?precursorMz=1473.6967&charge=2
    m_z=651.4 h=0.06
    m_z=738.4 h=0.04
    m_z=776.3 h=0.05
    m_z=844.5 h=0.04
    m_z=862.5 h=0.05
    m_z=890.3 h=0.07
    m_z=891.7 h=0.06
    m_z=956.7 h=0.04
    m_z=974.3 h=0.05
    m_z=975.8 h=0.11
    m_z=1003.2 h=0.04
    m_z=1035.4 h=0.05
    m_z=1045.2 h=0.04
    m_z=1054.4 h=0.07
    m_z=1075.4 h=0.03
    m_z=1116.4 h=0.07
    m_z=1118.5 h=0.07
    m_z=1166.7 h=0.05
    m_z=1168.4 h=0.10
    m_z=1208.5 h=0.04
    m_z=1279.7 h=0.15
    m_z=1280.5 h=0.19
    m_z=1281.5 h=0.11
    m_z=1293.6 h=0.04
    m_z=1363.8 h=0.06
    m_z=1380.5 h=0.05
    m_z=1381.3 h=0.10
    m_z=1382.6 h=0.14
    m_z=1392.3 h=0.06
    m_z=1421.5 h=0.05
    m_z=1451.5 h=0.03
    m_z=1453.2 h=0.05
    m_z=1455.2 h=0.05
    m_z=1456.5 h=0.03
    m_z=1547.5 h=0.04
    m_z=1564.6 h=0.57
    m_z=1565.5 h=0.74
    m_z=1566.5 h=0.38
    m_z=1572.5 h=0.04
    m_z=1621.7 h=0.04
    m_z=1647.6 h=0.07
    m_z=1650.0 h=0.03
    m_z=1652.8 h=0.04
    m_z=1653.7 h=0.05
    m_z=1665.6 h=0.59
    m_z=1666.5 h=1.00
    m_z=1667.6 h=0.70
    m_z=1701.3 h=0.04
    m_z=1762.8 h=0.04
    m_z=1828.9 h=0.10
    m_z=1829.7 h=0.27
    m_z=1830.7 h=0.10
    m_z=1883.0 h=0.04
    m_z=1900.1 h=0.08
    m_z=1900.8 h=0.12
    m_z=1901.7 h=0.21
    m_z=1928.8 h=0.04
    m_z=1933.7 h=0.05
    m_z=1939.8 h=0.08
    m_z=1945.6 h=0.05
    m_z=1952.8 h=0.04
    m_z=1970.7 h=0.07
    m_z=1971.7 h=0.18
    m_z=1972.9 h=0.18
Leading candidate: LIDEIC(mmts)QIAAYTPSSTYSQYIMPYK with an M+2 precursor
Assignment confidence: moderate, 65%
Other candidates: LIDEIC(mmts)Q(deam)IAAYTPSSTYSQYIMPYK with an M+1 precursor - very weak, 10%; LIDEIC(mmts)QIAAYTPSSTYSQ(deam)YIMPYK with an M+1 precursor - very weak, 10%
Either deamidation, or the instrument picked a heavier isotope.
Source protein: Maternal protein exuperantia (BEMITA_LOCUS10617, A0A9P0AJI7); Protein's organism: Bemisia tabaci
Peak identities for the first candidate:
  651.4 y5+
  844.5 b7-NH3+
  974.3 b8+
  1116.4 b10+
  1279.7 b11+
  1293.6 y10+
  1564.6 y13+
  1647.6 y14-H2O+
  1665.6 y14+
  1828.9 y15+
  1900.1 y16+
  1952.8 y17-H2O+

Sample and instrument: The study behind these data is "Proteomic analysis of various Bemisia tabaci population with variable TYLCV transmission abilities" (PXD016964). Species sampled: Bemisia tabaci. Adults ground in liquid nitrogen, TCA-acetone precipitation, urea solubilisation, DTT reduction, MMTS blocking, trypsin digestion, SPE desalting; nanoLC C18 on LTQ Orbitrap Velos, top-10 DDA, triplicate injections with blanks. The sample: material: whole adult insects; medium: cotton seedlings. Protein cleavage by trypsin. Instrument | LTQ Orbitrap Velos. Fragment m/z values are accurate only to about 0.5.